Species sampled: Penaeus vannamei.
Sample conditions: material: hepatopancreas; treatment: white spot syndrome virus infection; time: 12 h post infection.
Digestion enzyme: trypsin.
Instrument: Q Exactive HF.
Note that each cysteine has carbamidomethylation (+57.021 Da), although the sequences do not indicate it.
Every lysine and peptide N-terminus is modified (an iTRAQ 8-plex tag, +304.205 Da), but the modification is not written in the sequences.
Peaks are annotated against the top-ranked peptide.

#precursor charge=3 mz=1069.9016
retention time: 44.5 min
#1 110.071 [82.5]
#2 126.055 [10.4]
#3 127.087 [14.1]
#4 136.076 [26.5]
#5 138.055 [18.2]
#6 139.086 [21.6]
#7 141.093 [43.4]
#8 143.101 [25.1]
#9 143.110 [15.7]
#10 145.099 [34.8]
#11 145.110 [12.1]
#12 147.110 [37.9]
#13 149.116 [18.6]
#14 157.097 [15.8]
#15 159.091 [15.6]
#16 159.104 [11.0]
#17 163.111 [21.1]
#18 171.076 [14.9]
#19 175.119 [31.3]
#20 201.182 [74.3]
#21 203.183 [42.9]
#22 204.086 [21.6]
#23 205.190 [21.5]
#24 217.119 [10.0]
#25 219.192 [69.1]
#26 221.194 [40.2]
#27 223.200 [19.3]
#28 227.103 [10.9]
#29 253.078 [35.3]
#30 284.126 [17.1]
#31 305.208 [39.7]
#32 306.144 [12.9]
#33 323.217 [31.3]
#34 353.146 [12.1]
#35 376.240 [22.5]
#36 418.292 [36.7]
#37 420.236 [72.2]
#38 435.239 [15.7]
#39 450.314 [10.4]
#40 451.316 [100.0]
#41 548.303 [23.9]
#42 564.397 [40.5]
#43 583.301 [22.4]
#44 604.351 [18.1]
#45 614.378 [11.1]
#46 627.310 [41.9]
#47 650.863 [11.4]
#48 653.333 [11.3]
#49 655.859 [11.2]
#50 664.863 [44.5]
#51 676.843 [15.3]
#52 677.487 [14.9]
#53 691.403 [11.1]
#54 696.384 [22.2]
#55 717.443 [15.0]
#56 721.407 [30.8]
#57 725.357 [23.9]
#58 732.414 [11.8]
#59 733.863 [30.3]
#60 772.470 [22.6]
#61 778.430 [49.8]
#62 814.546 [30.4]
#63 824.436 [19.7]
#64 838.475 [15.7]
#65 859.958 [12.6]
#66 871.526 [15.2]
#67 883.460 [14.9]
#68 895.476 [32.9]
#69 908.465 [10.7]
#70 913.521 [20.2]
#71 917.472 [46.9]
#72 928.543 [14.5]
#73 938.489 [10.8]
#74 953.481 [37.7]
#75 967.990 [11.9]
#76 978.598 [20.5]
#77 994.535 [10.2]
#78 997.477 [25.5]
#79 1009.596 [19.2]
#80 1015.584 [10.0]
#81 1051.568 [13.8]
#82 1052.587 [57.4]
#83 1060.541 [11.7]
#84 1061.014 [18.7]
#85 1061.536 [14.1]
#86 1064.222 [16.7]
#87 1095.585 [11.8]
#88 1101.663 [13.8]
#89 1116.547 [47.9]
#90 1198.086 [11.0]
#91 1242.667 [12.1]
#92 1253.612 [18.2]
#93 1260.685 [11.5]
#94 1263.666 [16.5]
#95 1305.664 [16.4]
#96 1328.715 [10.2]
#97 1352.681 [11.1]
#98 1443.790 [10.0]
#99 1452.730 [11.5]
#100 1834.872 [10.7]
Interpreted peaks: y1 = 451.316 | y2 = 564.397 | y3 = 677.487 | y4 = 814.546 | y7 = 1101.663 | y10 = 1443.790 | b1 = 420.236 | b2 = 583.301 | b3 = 696.384 | b4 = 824.436 | b5 = 953.481 | b6 = 1116.547 | b7 = 1253.612 | b7^2 = 627.310 | b8 = 1352.681 | b8^2 = 676.843 | b9^2 = 733.863 | b14^2 = 997.477 | b9-NH3^2 = 725.357 | p-NH3^3 = 1064.222 | immonium H = 110.071 | immonium Y = 136.076
Best candidate: DYLQEYHVNLGQNDITADHIIK
Probability correct: 99%
Molecular formula: C129[13C]14H223N37[15N]2O44
Error: +0.3 ppm
Explained intensity: 30%
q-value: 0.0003
Protein: Beta-1,3-glucan binding protein (C7M84_011250, A0A423T1V1)